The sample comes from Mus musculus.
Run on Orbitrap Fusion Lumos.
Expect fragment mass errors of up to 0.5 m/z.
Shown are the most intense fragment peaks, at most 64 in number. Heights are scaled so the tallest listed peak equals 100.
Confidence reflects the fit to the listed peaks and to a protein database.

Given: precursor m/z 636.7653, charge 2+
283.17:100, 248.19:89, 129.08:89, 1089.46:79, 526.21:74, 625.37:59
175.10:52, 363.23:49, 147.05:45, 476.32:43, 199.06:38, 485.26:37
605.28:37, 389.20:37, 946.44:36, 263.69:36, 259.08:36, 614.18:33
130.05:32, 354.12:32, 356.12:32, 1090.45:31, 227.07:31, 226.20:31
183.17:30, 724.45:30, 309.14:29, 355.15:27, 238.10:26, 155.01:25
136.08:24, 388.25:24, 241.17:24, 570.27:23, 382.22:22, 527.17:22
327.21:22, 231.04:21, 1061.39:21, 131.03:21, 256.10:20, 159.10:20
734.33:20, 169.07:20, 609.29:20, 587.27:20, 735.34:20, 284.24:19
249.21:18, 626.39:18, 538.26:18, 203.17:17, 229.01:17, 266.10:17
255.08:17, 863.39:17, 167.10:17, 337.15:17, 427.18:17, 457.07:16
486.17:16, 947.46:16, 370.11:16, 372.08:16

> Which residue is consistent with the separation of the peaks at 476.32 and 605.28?
The spacing of 128.96 matches glutamate (E), whose residue mass is 129.04.

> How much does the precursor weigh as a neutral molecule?
Computed: 1271.516 Da. Method: (m/z − 1.00728) × 2.

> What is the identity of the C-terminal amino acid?
Lysine (K).

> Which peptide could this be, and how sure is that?
IS[+79.9663]EEEELDTK
Posterior probability: 99%

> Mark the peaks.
[(248.19, "y2"), (129.08, "y1-H2O"), (363.23, "y3"), (147.05, "y1"), (476.32, "y4"), (605.28, "y5"), (183.17, "b2-H3PO4"), (570.27, "b5-H3PO4"), (382.22, "a3"), (734.33, "y6"), (863.39, "y7")]

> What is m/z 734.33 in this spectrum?
m/z: 734.33 | Ion: y6 | Description: the last 6 residues (EELDTK), charge 1+

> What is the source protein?
Astrocytic phosphoprotein PEA-15 (Pea15, Q62048), residues 89 to 98.

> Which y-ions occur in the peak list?
y1, y2, y3, y4, y5, y6 and y7.